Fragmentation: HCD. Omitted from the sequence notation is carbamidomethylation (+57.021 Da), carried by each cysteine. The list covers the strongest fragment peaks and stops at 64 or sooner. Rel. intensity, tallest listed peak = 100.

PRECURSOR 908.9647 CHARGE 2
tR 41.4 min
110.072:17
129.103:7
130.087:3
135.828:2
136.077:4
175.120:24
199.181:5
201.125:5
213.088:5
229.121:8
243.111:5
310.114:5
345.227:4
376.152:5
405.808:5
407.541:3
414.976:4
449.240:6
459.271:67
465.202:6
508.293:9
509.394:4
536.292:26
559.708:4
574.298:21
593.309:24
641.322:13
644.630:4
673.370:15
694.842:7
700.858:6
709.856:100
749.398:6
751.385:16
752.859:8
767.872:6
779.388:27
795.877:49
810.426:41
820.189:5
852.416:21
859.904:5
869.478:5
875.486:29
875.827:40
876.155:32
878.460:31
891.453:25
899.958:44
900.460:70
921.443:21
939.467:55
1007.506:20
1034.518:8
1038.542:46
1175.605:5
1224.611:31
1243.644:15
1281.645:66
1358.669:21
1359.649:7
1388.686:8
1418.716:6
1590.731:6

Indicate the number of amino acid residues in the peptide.
Residues: 16.

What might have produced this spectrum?
#1 LLGDHGWVEHVDNGIR (prob. 99%)

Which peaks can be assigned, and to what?
709.856 [y12++] | 900.460 [parent-NH3++] | 459.271 [y4+] | 1281.645 [y11+] | 939.467 [y8+] | 795.877 [y14++] | 1038.542 [y9+] | 899.958 [parent-H2O++] | 810.426 [y7+] | 878.460 [b8+] | 1224.611 [y10+] | 779.388 [b7+] | 536.292 [b5+] | 175.120 [y1+] | 593.309 [b6+] | 921.443 [y8-H2O+] | 1358.669 [b12+] | 852.416 [y15++] | 574.298 [y5+] | 1007.506 [b9+] | 110.072 [immonium H] | 1243.644 [b11+] | 673.370 [y6+] | 641.322 [y11++] | 508.293 [a5+] | 229.121 [internal-VE] | 1418.716 [y12+] | 1590.731 [y14+] | 700.858 [y12-H2O++] | 199.181 [a2+] | 310.114 [internal-GDH] | 201.125 [internal-VE-CO] | 345.227 [y3+]

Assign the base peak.
m/z 709.856 is due to y12++, that is, the last 12 residues (HGWVEHVDNGIR), charge 2+.